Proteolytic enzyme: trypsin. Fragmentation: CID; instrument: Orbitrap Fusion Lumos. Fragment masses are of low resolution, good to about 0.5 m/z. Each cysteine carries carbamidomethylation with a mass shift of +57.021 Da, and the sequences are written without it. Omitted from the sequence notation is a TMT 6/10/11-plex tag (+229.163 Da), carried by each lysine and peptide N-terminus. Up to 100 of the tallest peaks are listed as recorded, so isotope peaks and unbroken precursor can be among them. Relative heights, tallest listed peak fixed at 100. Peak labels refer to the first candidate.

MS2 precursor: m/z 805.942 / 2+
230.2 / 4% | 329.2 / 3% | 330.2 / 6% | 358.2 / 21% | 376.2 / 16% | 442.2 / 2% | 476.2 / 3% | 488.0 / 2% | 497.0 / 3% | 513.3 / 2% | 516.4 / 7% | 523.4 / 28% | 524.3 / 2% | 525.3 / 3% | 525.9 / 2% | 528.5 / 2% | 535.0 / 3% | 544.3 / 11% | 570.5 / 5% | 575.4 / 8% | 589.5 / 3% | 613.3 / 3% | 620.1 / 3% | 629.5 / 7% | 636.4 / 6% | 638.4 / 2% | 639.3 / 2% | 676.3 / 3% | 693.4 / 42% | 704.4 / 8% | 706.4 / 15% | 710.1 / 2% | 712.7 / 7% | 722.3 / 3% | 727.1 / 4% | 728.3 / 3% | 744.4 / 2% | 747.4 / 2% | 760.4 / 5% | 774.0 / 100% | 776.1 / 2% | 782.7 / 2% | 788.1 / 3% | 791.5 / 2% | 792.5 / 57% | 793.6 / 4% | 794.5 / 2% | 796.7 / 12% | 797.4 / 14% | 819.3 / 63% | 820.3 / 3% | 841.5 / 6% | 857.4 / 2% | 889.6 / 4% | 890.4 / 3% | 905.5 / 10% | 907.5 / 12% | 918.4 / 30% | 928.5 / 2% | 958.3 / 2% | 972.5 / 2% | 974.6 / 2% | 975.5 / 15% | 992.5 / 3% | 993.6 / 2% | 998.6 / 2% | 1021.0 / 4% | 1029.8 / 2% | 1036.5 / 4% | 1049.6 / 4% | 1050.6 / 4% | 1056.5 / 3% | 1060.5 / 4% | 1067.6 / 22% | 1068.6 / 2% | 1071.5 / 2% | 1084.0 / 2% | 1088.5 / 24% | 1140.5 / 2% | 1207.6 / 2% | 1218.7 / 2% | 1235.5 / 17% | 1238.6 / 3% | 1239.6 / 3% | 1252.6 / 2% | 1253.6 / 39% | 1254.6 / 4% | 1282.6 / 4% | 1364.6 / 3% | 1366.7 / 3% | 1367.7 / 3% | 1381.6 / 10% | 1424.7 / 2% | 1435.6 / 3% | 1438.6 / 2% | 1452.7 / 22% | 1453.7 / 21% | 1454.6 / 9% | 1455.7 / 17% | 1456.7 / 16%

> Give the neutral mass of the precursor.
1609.869 Da, obtained as 2 × (m/z − 1.00728).

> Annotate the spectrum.
y1 = 376.2, y2 = 523.4, y3 = 636.4, y4 = 693.4, y5 = 792.5, y6 = 907.5, y7 = 1067.6, y8 = 1253.6, b1 = 358.2, b2 = 544.3, b3 = 704.4, b4 = 819.3, b5 = 918.4, b6 = 975.5, b7 = 1088.5, b8 = 1235.5, y6-H2O = 889.6, y7-H2O = 1049.6, b7-NH3 = 1071.5, a1 = 330.2, a2 = 516.4, a7 = 1060.5, precursor-H2O++ = 796.7, y2 isotope = 524.3, y5 isotope = 793.6, b4 isotope = 820.3, y7 isotope = 1068.6, y8 isotope = 1254.6

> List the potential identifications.
* QWCDVGIFK: 99%

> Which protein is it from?
Host cell factor 2 (HCFC2, Q9Y5Z7), residues 597 to 605.